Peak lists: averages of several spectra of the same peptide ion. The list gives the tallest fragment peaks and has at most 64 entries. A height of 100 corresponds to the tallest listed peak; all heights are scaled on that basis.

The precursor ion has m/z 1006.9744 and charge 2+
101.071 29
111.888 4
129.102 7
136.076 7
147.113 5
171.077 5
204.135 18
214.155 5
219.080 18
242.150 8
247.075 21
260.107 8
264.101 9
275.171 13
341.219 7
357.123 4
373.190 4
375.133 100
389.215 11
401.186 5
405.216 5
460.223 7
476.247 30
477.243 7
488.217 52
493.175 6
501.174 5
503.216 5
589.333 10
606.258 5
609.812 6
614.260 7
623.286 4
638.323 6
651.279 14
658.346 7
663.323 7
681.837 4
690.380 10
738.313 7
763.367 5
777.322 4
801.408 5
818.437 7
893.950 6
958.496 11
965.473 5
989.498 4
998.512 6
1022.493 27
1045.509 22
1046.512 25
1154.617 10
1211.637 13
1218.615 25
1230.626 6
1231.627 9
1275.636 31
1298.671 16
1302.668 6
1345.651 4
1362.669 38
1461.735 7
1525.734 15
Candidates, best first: {"DMQLYSGPVGM[Oxidation]QTLSNAGK": "near certain, 99%"}
Formula: C84H137N23O30S2
Theoretical neutral mass: 2011.9343 Da
Share of listed intensity explained: 81%
Annotation:
y1+ +K: 147.113
y2+ +G: 204.135
y3+ +A: 275.171
y4+ +N: 389.215
y5+ +S: 476.247
y6+ +L: 589.333
y7+ +T: 690.380
y8+ +Q: 818.437
y9+ +M[Oxidation]: 965.473
y10+ +G: 1022.493
y12+ +PV: 1218.615
y12++: 609.812
y13+ +G: 1275.636
y13++: 638.323
y14+ +S: 1362.669
y14++: 681.837
y15+ +Y: 1525.734
y15++: 763.367
b2+ +DM: 247.075
b3+ +Q: 375.133
b4+ +L: 488.217
b5+ +Y: 651.279
b6+ +S: 738.313
y1-H2O+: 129.102
y8-NH3+: 801.408
y10-CH4SO+: 958.496
y12-CH4SO+: 1154.617
y13-CH4SO+: 1211.637
y14-CH4SO+: 1298.671
y14-NH3+: 1345.651
y15-CH4SO+: 1461.735
b3-H2O+: 357.123
b7-H2O+: 777.322
a2+: 219.080
a4+: 460.223
a5+: 623.286
internal QL-CO: 214.155
internal QL: 242.150
internal MQ: 260.107
internal MQL: 373.190
internal PVGM[Oxidation]: 401.186
internal QLY: 405.216
imm Q: 101.071
imm Y: 136.076
y5+ isotope: 477.243

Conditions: Sample source (organism): Escherichia coli. Which fragmentation method? HCD.